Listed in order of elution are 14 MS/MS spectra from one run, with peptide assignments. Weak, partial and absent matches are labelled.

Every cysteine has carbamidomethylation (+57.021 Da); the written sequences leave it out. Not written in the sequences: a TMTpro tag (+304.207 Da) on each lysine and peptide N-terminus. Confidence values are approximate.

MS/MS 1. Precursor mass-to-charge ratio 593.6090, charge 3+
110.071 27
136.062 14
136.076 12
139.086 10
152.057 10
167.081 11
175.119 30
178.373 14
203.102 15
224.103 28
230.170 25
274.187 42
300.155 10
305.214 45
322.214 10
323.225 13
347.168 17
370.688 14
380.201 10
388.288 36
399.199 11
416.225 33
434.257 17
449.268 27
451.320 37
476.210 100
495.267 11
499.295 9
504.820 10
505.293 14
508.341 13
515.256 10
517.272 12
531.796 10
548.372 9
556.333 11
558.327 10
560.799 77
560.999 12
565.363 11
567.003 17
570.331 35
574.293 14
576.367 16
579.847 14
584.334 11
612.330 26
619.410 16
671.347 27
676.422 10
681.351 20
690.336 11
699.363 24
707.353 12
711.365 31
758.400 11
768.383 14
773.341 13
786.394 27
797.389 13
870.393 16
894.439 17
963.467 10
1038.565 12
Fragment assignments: nothing assigned
Candidate peptides: none found

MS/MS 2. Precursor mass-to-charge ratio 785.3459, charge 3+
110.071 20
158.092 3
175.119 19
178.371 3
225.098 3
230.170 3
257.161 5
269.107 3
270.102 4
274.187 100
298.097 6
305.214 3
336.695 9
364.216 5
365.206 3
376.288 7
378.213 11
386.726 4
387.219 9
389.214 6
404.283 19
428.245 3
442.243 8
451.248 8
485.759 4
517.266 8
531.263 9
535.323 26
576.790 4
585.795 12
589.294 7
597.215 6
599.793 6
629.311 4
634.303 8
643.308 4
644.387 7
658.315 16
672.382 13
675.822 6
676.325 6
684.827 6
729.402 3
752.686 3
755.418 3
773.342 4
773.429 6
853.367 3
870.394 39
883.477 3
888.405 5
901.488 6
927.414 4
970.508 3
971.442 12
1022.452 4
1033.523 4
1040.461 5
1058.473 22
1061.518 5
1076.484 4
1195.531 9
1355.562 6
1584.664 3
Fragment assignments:
175.119 → y1
274.187 → y2
389.214 → y3
589.294 → y5
676.325 → y6
888.405 → y8
404.283 → b1
535.323 → b2
672.382 → b3
336.695 → b3 2+
773.429 → b4
387.219 → b4 2+
901.488 → b5
451.248 → b5 2+
1061.518 → b6
531.263 → b6 2+
599.793 → b7 2+
643.308 → b8 2+
158.092 → y1-NH3
257.161 → y2-NH3
658.315 → y6-H2O
773.342 → y7-H2O
870.394 → y8-H2O
971.442 → y9-H3PO4
1058.473 → y10-H3PO4
1195.531 → y11-H3PO4
1355.562 → y12-H3PO4
1584.664 → y14-H3PO4
755.418 → b4-H2O
378.213 → b4-H2O 2+
883.477 → b5-H2O
442.243 → b5-H2O 2+
634.303 → b8-H2O 2+
684.827 → b9-H3PO4 2+
376.288 → a1
644.387 → a3
1033.523 → a6
752.686 → parent-H3PO4 3+
225.098 → int HS
269.107 → int MH
270.102 → int CH-CO
298.097 → int CH
110.071 → imm. H
305.214 → whole tag
Candidate peptides: {"VMHTQCHST(ph)PDSAEDVR": "85%", "VMHTQCHSTPDS(ph)AEDVR": "10%"}
Precursor error: +0.2 ppm

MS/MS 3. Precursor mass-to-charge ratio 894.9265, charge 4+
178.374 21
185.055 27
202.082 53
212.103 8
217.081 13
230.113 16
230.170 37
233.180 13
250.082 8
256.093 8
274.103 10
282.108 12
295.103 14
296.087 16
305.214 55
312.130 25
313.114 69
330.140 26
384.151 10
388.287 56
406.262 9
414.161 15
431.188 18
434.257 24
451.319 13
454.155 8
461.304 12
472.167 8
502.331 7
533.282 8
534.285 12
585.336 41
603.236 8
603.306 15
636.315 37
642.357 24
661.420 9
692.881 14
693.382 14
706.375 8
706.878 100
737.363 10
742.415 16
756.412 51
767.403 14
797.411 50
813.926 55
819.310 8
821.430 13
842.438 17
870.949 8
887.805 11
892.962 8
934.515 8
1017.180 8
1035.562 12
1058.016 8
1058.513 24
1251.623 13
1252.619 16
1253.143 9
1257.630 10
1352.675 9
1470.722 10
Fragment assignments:
434.257 → b1
636.315 → b3
737.363 → b4
585.336 → b5 2+
642.357 → b6 2+
706.878 → b7 2+
756.412 → b8 2+
1058.016 → b14 2+
202.082 → y2-H3PO4
330.140 → y3-H3PO4
431.188 → y4-H3PO4
603.236 → y6-H3PO4
819.310 → y8-H3PO4
1251.623 → y9-H3PO4
406.262 → a1
256.093 → int SEG-H2O
274.103 → int SEG
661.420 → int DIK
305.214 → whole tag
1252.619 → y9-H3PO4 iso1
Candidate peptides: {"ESDTKNEVNGTSEDIKSEGDTQS(ph)N": "98%"}
Precursor error: -4.6 ppm

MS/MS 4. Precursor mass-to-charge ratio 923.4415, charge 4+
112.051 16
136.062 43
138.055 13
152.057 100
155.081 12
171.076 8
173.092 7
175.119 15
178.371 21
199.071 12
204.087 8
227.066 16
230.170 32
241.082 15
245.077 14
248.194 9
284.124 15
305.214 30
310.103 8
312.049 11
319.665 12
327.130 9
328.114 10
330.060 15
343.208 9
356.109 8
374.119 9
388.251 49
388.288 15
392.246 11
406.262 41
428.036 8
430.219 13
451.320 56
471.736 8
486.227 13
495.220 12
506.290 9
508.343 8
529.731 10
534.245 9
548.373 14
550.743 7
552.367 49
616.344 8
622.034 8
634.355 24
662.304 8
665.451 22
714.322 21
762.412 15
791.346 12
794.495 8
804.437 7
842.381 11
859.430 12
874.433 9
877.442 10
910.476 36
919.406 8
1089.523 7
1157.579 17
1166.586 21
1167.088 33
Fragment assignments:
451.320 → y1
552.367 → y2
665.451 → y3
794.495 → y4
804.437 → y13 2+
910.476 → y15 2+
1166.586 → y20 2+
486.227 → b1
714.322 → b3
842.381 → b4
1157.579 → y20-H2O 2+
616.344 → b3-H3PO4
859.430 → b5-H3PO4
1089.523 → b7-H3PO4
284.124 → int PGE
305.214 → whole tag
1167.088 → y20 2+ iso1
Candidate peptides: {"T(ph)PMQDTEATPGEQTPDRPQSGSGGSELTK": "50%", "TPMQDT(ph)EATPGEQTPDRPQSGSGGSELTK": "30%", "TPMQDTEAT(ph)PGEQTPDRPQSGSGGSELTK": "5%"}

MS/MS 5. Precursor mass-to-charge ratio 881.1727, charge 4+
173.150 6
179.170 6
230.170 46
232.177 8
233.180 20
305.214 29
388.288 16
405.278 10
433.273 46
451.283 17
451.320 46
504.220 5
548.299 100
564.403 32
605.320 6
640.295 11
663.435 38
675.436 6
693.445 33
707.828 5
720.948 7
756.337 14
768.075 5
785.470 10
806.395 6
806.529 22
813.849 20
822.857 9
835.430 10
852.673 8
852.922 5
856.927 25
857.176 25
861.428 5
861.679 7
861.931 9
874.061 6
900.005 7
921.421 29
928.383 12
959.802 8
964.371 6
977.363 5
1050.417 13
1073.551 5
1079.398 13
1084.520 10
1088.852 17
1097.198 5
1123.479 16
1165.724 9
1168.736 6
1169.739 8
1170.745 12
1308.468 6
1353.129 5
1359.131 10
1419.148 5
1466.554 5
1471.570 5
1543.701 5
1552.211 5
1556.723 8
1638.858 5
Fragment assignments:
451.320 → y1
564.403 → y2
693.445 → y3
806.529 → y4
663.435 → y6 2+
720.948 → y7 2+
785.470 → y8 2+
900.005 → y10 2+
1359.131 → y17 2+
433.273 → b1
675.436 → y3-H2O
405.278 → a1
305.214 → whole tag
Candidate peptides: {"QNGSNDSDRY(ph)SDNDEDSKIELK": "35%", "QNGS(ph)NDSDRYSDNDEDSKIELK": "20%", "QNGSNDS(ph)DRYSDNDEDSKIELK": "20%", "QNGSNDSDRYS(ph)DNDEDSKIELK": "10%"}

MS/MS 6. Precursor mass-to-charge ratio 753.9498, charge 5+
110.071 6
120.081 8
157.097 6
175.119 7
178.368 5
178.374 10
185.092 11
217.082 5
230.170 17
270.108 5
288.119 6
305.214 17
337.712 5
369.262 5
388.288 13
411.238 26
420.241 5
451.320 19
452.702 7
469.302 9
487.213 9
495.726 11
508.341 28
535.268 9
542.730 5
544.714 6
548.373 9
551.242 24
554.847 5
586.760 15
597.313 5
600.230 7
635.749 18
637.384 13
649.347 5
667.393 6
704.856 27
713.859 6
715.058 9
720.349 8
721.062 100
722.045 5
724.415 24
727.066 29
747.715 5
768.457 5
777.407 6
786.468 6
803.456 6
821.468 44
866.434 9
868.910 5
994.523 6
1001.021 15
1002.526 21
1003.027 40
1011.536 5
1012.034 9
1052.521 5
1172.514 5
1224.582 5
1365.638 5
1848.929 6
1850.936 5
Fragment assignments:
451.320 → y1
508.341 → y2
637.384 → y3
724.415 → y4
821.468 → y5
411.238 → y5 2+
420.241 → b1
535.268 → b2
720.349 → b4
803.456 → y5-H2O
270.108 → int EAS-H2O
288.119 → int EAS
305.214 → whole tag
Candidate peptides: {"DDGQS(ph)DS(ph)QAVDGDGKTEASEALPSEGK": "85%", "other": "15%"}
Precursor error: +0.0 ppm

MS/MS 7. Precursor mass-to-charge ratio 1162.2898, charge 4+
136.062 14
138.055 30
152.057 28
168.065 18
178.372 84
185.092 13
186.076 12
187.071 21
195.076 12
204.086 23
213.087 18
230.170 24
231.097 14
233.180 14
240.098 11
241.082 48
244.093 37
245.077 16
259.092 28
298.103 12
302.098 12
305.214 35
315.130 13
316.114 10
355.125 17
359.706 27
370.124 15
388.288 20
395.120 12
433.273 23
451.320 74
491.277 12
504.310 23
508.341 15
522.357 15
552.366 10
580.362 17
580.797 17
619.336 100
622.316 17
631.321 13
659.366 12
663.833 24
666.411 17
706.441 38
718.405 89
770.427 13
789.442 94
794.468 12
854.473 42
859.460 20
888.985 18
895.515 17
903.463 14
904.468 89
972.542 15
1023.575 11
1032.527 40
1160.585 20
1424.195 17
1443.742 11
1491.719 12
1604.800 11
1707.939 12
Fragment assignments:
451.320 → y1
522.357 → y2
903.463 → y10 2+
433.273 → b1
504.310 → b2
619.336 → b3
718.405 → b4
789.442 → b5
904.468 → b6
1032.527 → b7
1160.585 → b8
1491.719 → b11
1604.800 → b12
770.427 → y8-H3PO4 2+
1707.939 → y10-H3PO4
854.473 → y10-H3PO4 2+
187.071 → int AD
213.087 → int TE-H2O
231.097 → int TE
241.082 → int EE-H2O
244.093 → int DQ
259.092 → int EE
315.130 → int ADQ
305.214 → whole tag
Candidate peptides: {"QADVADQQTTELPAENGETENQS(ph)PAS(ph)EEEKEAK": "85%", "QADVADQQTTELPAENGET(ph)ENQSPAS(ph)EEEKEAK": "5%"}
Precursor error: -2.5 ppm

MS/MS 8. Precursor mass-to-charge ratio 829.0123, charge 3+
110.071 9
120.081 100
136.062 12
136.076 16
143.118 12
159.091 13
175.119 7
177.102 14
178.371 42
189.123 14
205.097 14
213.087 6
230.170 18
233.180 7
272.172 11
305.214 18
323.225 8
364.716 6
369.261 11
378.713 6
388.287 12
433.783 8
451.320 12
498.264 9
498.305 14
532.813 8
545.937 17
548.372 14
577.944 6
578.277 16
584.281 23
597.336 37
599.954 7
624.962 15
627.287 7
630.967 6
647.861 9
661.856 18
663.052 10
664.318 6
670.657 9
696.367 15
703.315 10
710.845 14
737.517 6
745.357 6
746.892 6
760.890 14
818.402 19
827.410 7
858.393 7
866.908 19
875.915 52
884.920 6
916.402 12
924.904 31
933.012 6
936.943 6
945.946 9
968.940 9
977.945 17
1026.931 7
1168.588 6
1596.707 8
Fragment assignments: nothing assigned
Candidate peptides: unknown

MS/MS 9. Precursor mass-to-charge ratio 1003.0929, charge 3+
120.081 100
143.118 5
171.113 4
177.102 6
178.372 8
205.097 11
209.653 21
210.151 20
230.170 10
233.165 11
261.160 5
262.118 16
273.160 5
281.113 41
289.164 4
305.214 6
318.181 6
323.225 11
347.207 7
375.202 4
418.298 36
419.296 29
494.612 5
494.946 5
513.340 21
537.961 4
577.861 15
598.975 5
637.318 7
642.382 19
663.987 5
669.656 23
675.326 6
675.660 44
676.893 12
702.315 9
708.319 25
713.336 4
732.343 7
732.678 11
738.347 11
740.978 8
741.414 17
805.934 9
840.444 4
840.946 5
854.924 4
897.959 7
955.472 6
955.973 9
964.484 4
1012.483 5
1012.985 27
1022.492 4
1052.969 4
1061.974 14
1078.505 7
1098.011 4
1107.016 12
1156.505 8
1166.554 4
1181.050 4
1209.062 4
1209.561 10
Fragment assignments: nothing assigned
Candidate peptides: unassigned

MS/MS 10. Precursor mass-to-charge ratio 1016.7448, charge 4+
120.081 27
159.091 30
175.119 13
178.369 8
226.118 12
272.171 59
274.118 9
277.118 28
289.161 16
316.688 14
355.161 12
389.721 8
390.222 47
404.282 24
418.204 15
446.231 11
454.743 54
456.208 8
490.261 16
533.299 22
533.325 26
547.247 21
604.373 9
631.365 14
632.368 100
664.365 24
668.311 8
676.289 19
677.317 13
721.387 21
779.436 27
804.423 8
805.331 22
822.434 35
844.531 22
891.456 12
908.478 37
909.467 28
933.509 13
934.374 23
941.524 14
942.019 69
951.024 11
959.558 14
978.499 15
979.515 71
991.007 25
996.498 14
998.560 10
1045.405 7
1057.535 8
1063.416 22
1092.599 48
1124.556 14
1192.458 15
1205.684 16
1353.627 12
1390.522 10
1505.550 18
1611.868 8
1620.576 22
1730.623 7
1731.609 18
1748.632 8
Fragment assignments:
175.119 → y1
272.171 → y2
404.282 → b1
533.325 → b2
664.365 → b3
721.387 → b4
822.434 → b5
909.467 → b6
996.498 → b7
1124.556 → b8
1353.627 → b10
844.531 → y5-H3PO4
941.524 → y14-H3PO4 2+
804.423 → b5-H2O
891.456 → b6-H2O
355.161 → int PQE
456.208 → int PQET
159.091 → imm. W
Candidate peptides: {"VEMGTSSQNDVDMSWIPQETLNQINKAS(ph)PR": "85%", "other": "15%"}
Precursor error: -4.3 ppm

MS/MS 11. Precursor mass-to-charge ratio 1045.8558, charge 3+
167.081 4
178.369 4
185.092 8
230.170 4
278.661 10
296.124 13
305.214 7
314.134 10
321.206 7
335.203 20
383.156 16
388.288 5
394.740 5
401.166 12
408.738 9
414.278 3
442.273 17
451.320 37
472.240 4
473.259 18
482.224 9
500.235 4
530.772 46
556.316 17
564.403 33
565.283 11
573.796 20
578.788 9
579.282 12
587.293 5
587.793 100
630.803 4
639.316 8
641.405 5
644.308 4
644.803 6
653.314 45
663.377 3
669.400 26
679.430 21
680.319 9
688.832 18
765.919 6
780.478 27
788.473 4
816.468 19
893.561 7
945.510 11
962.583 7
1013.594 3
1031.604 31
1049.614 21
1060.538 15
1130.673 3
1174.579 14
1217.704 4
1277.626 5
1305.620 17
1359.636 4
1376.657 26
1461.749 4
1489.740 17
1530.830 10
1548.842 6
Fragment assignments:
451.320 → y1
564.403 → y2
679.430 → y3
780.478 → y4
893.561 → y5
442.273 → b1
556.316 → b2
278.661 → b2 2+
669.400 → b3
335.203 → b3 2+
816.468 → b4
408.738 → b4 2+
945.510 → b5
473.259 → b5 2+
1060.538 → b6
530.772 → b6 2+
1174.579 → b7
587.793 → b7 2+
1305.620 → b8
653.314 → b8 2+
1376.657 → b9
688.832 → b9 2+
1489.740 → b10
962.583 → y6-H3PO4
1049.614 → y7-H3PO4
1548.842 → y12-H3PO4
578.788 → b7-H2O 2+
579.282 → b7-NH3 2+
644.308 → b8-H2O 2+
644.803 → b8-NH3 2+
1359.636 → b9-NH3
680.319 → b9-NH3 2+
414.278 → a1
641.405 → a3
788.473 → a4
1277.626 → a8
1461.749 → a10
167.081 → int PS-H2O
185.092 → int PS
296.124 → int PSE-H2O
314.134 → int PSE
401.166 → int PSES
500.235 → int PSESV
305.214 → whole tag
Candidate peptides: {"HNLFEDNMALPSESVSS(ph)LTDLK": "85%", "HNLFEDNMALPSESVS(ph)SLTDLK": "10%"}
Precursor error: -1.2 ppm

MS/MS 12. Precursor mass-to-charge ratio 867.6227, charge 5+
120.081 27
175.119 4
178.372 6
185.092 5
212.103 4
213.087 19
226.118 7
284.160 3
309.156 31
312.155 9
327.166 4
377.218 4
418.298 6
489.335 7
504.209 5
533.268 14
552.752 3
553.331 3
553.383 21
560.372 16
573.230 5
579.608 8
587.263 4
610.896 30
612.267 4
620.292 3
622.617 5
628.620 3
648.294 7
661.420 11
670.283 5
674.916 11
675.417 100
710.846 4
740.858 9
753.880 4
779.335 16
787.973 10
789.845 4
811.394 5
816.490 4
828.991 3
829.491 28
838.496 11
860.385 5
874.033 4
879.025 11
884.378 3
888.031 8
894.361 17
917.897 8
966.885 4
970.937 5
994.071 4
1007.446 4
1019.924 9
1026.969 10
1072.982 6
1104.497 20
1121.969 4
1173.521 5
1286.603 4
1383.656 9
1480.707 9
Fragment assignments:
175.119 → y1
533.268 → y4
648.294 → y5
779.335 → y6
894.361 → y7
1007.446 → y8
1104.497 → y9
552.752 → y9 2+
789.845 → y13 2+
418.298 → b1
489.335 → b2
560.372 → b3
553.383 → b5 2+
610.896 → b6 2+
675.417 → b7 2+
787.973 → b9 2+
838.496 → b10 2+
888.031 → b11 2+
994.071 → b13 2+
1173.521 → y10-H3PO4
587.263 → y10-H3PO4 2+
1286.603 → y11-H3PO4
1383.656 → y12-H3PO4
1480.707 → y13-H3PO4
740.858 → y13-H3PO4 2+
829.491 → b10-H2O 2+
879.025 → b11-H2O 2+
185.092 → int PS
213.087 → int PD
226.118 → int PQ
284.160 → int VPS
309.156 → int PQT-H2O
312.155 → int VPD
327.166 → int PQT
504.209 → int PSFGD
661.420 → int LKD
120.081 → imm. F
Candidate peptides: {"LAALKDEPQTVPDVPSFGDS(ph)PPLS(ph)PIDMDTQER": "90%", "LAALKDEPQTVPDVPS(ph)FGDSPPLS(ph)PIDMDTQER": "10%"}
Precursor error: +0.2 ppm

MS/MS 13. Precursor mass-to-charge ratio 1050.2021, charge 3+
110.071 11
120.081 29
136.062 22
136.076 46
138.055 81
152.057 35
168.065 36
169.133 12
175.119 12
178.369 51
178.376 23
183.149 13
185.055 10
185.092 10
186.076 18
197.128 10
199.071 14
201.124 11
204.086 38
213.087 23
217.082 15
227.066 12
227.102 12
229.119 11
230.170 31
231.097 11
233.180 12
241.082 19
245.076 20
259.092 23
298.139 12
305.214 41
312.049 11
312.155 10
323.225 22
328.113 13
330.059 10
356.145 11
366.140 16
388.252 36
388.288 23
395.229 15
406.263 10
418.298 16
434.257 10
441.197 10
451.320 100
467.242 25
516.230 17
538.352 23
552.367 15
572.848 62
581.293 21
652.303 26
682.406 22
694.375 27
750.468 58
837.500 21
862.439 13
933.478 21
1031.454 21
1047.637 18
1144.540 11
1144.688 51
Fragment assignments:
451.320 → y1
552.367 → y2
750.468 → y4
837.500 → y5
1047.637 → y7
1144.688 → y8
572.848 → y8 2+
1031.454 → b6
1144.540 → b7
652.303 → b3-H3PO4
862.439 → b5-H3PO4
933.478 → b6-H3PO4
395.229 → int SPPL
305.214 → whole tag
Candidate peptides: {"T(ph)PS(ph)PLALEDTVELSSPPLSPTTK": "90%"}
Precursor error: -1.5 ppm

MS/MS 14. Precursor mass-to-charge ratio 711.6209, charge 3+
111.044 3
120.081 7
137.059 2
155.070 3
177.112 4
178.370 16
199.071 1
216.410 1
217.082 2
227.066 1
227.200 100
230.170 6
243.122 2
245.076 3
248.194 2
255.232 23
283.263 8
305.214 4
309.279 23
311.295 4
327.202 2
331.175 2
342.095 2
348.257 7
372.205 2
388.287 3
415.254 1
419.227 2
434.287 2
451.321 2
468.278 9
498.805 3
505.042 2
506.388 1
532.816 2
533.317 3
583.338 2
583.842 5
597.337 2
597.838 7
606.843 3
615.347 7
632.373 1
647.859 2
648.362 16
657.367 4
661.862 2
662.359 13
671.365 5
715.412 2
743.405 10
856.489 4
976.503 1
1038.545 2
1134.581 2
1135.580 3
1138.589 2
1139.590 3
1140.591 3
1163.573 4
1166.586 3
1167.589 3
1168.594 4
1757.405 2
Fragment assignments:
468.278 → b1
615.347 → b2
743.405 → b3
856.489 → b4
245.076 → y2-H2O
597.337 → b2-H2O
1168.594 → b7-H3PO4
715.412 → a3
120.081 → imm. F
305.214 → whole tag
Candidate peptides: {"YFQIS(ph)QDEDGSESED": "65%", "YFQISQDEDGSES(ph)ED": "15%", "YFQISQDEDGS(ph)ESED": "15%"}

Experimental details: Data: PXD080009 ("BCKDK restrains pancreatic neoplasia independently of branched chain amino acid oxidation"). Sample species: Mus musculus. Conditions of this sample: material: pancreas tissue; extract: phosphopeptide enrichment (Fe-NTA). The digest was prepared with trypsin. Data were collected with HCD fragmentation on Orbitrap Fusion Lumos.